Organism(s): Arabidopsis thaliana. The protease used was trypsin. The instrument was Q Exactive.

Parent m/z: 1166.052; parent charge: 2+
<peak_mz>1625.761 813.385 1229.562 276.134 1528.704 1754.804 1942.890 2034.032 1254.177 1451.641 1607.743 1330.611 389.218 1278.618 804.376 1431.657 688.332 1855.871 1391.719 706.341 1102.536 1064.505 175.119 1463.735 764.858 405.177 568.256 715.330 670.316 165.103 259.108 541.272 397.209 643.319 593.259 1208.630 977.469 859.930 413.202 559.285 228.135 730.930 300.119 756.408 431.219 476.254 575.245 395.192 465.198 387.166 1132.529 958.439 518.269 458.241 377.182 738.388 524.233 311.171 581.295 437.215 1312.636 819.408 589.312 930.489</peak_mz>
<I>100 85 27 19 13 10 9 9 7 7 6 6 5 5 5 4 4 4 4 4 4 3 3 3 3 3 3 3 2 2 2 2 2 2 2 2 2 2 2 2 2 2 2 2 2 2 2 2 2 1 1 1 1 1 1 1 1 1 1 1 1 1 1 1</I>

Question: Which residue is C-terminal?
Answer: R = arginine.

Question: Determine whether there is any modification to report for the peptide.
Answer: No, nothing to report.

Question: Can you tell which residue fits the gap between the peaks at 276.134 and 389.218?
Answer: The separation is 113.084, consistent with leucine or isoleucine (L/I) at residue mass 113.084.

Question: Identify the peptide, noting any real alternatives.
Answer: FQISTEPPTTPSSGSVFMFDR [confident]

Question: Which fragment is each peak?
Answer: y1 = 175.119, b2-NH3 = 259.108, b2 = 276.134, b3 = 389.218, int(PPTT) = 397.209, y3 = 437.215, b4-H2O = 458.241, b4 = 476.254, b5-H2O = 559.285, y4 = 568.256, int(PPTTPS) = 581.295, b6-H2O = 688.332, b6 = 706.341, y5 = 715.330, y14++ = 764.858, y15-H2O++ = 804.376, y15++ = 813.385, y8 = 958.439, b10 = 1102.536, y11 = 1229.562, y12 = 1330.611, y13 = 1431.657, y14 = 1528.704, y15-H2O = 1607.743, y15 = 1625.761, y16 = 1754.804, y18 = 1942.890